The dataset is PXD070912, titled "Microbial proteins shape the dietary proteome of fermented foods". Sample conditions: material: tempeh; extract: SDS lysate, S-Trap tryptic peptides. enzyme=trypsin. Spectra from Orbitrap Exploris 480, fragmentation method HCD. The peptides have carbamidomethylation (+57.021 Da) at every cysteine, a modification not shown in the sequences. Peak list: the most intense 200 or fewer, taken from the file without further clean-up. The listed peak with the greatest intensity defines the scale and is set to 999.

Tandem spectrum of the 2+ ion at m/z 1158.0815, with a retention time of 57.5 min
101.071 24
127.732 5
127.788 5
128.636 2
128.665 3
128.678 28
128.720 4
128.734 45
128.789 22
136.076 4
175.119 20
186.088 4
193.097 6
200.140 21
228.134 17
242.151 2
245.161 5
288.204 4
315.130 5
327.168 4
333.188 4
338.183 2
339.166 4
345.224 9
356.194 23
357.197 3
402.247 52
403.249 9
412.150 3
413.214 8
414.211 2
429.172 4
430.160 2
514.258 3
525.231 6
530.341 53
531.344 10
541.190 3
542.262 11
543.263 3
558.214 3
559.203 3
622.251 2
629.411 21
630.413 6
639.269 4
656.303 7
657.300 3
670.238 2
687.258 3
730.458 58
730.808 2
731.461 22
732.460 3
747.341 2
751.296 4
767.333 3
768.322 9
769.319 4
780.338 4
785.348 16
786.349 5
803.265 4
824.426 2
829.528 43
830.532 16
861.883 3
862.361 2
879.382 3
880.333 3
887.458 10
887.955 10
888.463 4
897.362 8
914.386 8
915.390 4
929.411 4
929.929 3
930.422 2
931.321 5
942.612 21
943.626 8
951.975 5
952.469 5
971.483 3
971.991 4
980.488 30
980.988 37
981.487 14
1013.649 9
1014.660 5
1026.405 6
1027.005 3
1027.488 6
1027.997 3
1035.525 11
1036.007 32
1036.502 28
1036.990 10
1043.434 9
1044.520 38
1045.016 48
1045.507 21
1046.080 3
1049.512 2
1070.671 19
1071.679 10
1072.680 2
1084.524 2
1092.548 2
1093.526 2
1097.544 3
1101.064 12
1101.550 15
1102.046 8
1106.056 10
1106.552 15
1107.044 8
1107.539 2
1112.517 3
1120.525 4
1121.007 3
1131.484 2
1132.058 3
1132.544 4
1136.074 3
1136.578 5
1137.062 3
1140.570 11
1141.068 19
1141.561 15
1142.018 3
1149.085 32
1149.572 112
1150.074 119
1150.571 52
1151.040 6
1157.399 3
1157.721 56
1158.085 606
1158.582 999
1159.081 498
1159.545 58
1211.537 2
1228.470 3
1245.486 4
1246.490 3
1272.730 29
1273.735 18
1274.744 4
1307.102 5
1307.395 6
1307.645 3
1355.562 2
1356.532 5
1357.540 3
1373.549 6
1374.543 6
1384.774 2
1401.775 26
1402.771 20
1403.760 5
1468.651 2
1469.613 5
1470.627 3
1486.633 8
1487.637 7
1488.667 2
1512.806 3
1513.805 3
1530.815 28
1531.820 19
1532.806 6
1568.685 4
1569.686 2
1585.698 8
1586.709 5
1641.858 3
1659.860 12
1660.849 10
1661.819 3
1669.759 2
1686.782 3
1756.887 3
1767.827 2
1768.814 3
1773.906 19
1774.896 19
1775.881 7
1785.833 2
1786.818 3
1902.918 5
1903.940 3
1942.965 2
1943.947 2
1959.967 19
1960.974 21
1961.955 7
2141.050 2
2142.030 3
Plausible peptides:
  NLQGENEEEDSGAIVTVKGGLR 99%
Modified residues: none
Elemental formula: C95H159N29O38
Theoretical neutral mass: 2314.1401 Da
Intensity explained: 85%
Order not shown by the fragments: D10-S11
What each peak is: 1158.58 precursor(2+)+i, 1158.09 precursor(2+), 1159.08 precursor(2+)+2i, 1150.07 precursor-NH3(2+)+i, 1149.57 precursor-NH3(2+), 730.46 y7, 530.34 y5, 402.25 y4, 1150.57 precursor-NH3(2+)+2i, 1045.02 y20(2+)+i, 829.53 y8, 1044.52 y20(2+), 980.99 y19(2+)+i, 1149.09 precursor-H2O(2+), 1036.01 y20-NH3(2+), 980.49 y19(2+), 1272.73 y13, 1036.50 y20-NH3(2+)+i, 1530.82 y15, 1401.78 y14, 101.07 imm(Q), 356.19 b3, 731.46 y7+i, 942.61 y9, 200.14 a2, 629.41 y6, 1960.97 y19+i, 175.12 y1, 1402.77 y14+i, 1070.67 y11, 1531.82 y15+i, 1773.91 y17, 1959.97 y19, 1774.90 y17+i, 1273.74 y13+i, 228.13 b2, 785.35 b7, 830.53 y8+i, 981.49 y19(2+)+2i, 1101.06 y21(2+), 1659.86 y16, 542.26 b5, 531.34 y5+i, 1071.68 y11+i, 887.46 y17(2+), 887.96 y17(2+)+i, 345.22 y3, 768.32 b7-NH3, 1043.43 b9, 1013.65 y10, 403.25 y4+i, 1585.70 b15, 914.39 b8, 413.21 b4, 897.36 b8-NH3, 1486.63 b14, 656.30 b6, 1487.64 b14+i, 1373.55 b13, 1026.41 b9-NH3, 525.23 b5-NH3, 630.41 y6+i, 1374.54 b13+i, 786.35 b7+i, 315.13 internal QGE, 1586.71 b15+i, 1356.53 b13-NH3, 951.98 y18(2+), 1014.66 y10+i, 1469.61 b14-NH3, 952.47 y18(2+)+i, 429.17 internal QGEN, 339.17 b3-NH3, 288.20 y2, 915.39 b8+i, 888.46 y17(2+)+2i, 769.32 b7-NH3+i, 1568.69 b15-NH3, 1245.49 b11, 1274.74 y13+2i, 186.09 internal QG, 971.99 y19-H2O(2+)+i, 639.27 b6-NH3, 357.20 b3+i, 543.26 b5+i, 1756.89 y17-NH3, 732.46 y7+2i, 971.48 y19-H2O(2+), 1228.47 b11-NH3, 1641.86 y16-H2O, 767.33 b7-H2O, 1512.81 y15-H2O, 1470.63 b14-NH3+i, 1246.49 b11+i, 1513.81 y15-H2O+i, 1357.54 b13-NH3+i, 1569.69 b15-NH3+i, 338.18 b3-H2O, 1785.83 b17, 242.15 internal LQ, 1072.68 y11+2i, 2141.05 b21, 430.16 internal GENE, 1092.55 y21-NH3(2+)